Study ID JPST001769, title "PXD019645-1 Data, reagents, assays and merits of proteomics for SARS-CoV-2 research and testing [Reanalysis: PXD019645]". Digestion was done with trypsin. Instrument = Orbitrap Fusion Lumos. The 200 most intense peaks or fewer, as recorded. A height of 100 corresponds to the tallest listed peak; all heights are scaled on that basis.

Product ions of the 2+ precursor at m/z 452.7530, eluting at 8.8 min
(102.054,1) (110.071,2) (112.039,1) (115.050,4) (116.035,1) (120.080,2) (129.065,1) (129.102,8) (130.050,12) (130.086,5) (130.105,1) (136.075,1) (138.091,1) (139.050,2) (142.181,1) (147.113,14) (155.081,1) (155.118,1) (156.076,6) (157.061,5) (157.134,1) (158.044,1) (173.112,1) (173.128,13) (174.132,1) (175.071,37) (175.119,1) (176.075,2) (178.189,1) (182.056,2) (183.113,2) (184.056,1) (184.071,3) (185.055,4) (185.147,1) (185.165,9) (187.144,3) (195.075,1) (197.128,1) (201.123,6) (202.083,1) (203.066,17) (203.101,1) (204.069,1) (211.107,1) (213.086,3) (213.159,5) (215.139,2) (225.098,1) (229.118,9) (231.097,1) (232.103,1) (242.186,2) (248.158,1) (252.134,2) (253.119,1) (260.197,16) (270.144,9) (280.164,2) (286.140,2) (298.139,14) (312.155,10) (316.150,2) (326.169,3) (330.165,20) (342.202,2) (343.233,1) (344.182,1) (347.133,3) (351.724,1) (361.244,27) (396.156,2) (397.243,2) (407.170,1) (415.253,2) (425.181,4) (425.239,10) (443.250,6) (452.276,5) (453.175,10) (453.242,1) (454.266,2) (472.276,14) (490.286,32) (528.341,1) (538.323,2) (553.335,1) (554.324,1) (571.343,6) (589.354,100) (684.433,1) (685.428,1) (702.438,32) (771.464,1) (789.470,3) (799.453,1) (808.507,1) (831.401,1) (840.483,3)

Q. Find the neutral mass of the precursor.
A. The calculation (m/z − 1.00728) × 2 returns 903.491 Da.

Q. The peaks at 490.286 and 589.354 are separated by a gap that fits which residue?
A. It works out to 99.068, which fits valine (V) (residue mass 99.068).

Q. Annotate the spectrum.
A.
* 102.054 = immonium E
* 129.102 = y1-H2O+
* 130.086 = y1-NH3+
* 130.105 = y1-H2O+ isotope
* 147.113 = y1+
* 173.128 = internal SI-CO
* 174.132 = internal SI-CO isotope
* 175.071 = a2+
* 176.075 = a2+ isotope
* 183.113 = internal SI-H2O
* 185.055 = b2-H2O+
* 185.165 = internal IV-CO
* 187.144 = internal TL-CO
* 197.128 = internal TL-H2O
* 201.123 = internal SI
* 203.066 = b2+
* 203.101 = internal ET-CO
* 204.069 = b2+ isotope
* 211.107 = internal VE-H2O
* 213.086 = internal ET-H2O
* 213.159 = internal IV
* 215.139 = internal TL
* 229.118 = internal VE
* 231.097 = internal ET
* 242.186 = y2-H2O+
* 260.197 = y2+
* 298.139 = b3-H2O+
* 312.155 = internal VET-H2O
* 316.150 = b3+
* 326.169 = internal ETL-H2O
* 330.165 = internal VET
* 342.202 = internal IVE
* 343.233 = y3-H2O+
* 344.182 = internal ETL
* 351.724 = y6++
* 361.244 = y3+
* 443.250 = internal IVET
* 472.276 = y4-H2O+
* 490.286 = y4+
* 571.343 = y5-H2O+
* 589.354 = y5+
* 684.433 = y6-H2O+
* 702.438 = y6+
* 771.464 = y7-H2O+
* 789.470 = y7+

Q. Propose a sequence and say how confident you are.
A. DSIVETLK
Estimated confidence: confident

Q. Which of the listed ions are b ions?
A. b2 and b3.